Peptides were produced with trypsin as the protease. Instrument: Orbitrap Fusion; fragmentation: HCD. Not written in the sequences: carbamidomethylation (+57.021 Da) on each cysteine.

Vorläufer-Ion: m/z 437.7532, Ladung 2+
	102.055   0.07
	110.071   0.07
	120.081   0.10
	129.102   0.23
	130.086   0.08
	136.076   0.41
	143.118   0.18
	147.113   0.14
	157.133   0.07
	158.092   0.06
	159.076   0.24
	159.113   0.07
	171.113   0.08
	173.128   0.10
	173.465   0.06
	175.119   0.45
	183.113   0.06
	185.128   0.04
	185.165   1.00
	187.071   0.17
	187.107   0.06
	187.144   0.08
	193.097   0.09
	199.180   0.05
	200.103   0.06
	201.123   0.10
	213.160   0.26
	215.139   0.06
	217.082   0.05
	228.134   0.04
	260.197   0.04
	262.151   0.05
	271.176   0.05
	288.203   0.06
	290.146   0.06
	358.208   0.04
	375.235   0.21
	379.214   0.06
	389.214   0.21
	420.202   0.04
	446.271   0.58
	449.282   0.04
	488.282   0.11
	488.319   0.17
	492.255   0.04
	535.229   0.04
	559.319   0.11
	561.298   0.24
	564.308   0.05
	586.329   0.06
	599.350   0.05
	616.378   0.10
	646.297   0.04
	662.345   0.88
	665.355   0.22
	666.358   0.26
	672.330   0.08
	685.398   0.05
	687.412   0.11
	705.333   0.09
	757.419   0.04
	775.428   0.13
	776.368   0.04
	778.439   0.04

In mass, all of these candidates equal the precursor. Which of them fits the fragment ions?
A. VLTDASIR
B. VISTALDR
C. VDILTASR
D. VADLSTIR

Answer A: VLTDASIR.

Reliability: high, 99%
Fragment assignments: 158.092 (y1-NH3); 159.076 (int AS); 173.128 (int SI-CO); 175.119 (y1); 183.113 (int SI-H2O); 185.165 (a2); 187.071 (int DA); 187.144 (int LT-CO); 201.123 (int SI); 213.160 (b2); 215.139 (int LT); 217.082 (int TD); 271.176 (y2-NH3); 288.203 (y2); 358.208 (y3-NH3); 375.235 (y3); 379.214 (y7-H2O++); 446.271 (y4); 561.298 (y5); 662.345 (y6); 757.419 (y7-H2O); 775.428 (y7)